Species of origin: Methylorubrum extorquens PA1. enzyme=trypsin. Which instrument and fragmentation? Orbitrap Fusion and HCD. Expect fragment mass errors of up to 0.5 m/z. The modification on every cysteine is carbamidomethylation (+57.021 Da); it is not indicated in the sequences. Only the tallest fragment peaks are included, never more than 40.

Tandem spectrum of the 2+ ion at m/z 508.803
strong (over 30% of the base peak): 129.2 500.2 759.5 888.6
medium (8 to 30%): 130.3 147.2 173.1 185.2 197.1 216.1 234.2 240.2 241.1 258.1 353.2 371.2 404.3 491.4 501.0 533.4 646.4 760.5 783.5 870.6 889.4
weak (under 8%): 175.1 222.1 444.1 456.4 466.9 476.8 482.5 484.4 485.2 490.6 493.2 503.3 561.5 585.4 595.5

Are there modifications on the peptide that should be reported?
Nope.

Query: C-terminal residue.
Residue: lysine (K).

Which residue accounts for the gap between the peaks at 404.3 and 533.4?
Difference 129.1, in line with glutamate (E) (residue mass 129.0).

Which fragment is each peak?
129.2 y1-H2O | 147.2 y1 | 216.1 y2-H2O | 234.2 y2 | 240.2 b2-H2O | 258.1 b2 | 353.2 b3-H2O | 371.2 b3 | 404.3 y4 | 456.4 a4 | 484.4 b4 | 500.2 p-H2O 2+ | 533.4 y5 | 585.4 a5 | 595.5 b5-H2O | 646.4 y6 | 759.5 y7 | 760.5 y7 M+1 | 783.5 b7 | 870.6 b8 | 888.6 y8 | 889.4 y8 M+1

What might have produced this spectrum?
KELLEGLSK
Confidence: confident

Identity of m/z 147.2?
The signal at m/z 147.2 corresponds to y1, namely the last residue (K), charge 1+.